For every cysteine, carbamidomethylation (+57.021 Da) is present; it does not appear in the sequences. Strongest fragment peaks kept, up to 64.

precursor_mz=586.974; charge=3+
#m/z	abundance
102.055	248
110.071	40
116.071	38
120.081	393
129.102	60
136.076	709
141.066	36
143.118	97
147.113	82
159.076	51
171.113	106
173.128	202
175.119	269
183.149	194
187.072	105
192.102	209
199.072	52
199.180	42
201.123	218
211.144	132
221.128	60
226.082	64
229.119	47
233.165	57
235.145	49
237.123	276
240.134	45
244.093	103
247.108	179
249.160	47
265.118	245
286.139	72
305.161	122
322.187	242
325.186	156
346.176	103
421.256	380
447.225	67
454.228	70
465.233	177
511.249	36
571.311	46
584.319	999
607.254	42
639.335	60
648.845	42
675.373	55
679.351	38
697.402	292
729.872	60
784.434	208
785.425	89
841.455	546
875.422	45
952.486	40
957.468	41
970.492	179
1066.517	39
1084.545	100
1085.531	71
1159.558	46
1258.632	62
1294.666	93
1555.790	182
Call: YTVTPLNEGSLYVFR
Reliability: 99%
Mods: none
Chemical formula: C82H123N19O24
Monoisotopic mass: 1757.8988 Da
Explained intensity: 79%
Bond coverage: 11 of 14
Source protein: Titin isoform X1 (ttn.2, A0AC58GHF7)
Residues: 12780-12794
Ion assignments:
- y1, 175.119
- y2, 322.187
- y3, 421.256
- y4, 584.319
- y5, 697.402
- y6, 784.434
- y7, 841.455
- y8, 970.492
- y9, 1084.545
- y11, 1294.666
- b2, 265.118
- b4, 465.233
- b6, 675.373
- y2-NH3, 305.161
- y8-H2O, 952.486
- y11-NH3++, 639.335
- b2-H2O, 247.108
- b3-H2O, 346.176
- b4-H2O, 447.225
- b9-H2O, 957.468
- a2, 237.123
- internal-EG-CO, 159.076
- internal-TV-CO, 173.128
- internal-PL-CO, 183.149
- internal-EG, 187.072
- internal-TV, 201.123
- internal-PL, 211.144
- internal-NE-H2O, 226.082
- internal-NE, 244.093
- internal-PLN, 325.186
- internal-PLNE, 454.228
- internal-PLNEG, 511.249
- imm(E), 102.055
- imm(F), 120.081
- imm(Y), 136.076

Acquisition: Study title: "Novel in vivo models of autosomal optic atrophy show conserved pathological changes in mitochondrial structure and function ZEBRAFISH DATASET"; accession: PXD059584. The sample analysed here came from Danio rerio. Digested with trypsin. MS instrument: Q Exactive. These are deconvoluted peaks, so an ion of higher charge, the precursor included, can appear at its 1+ m/z.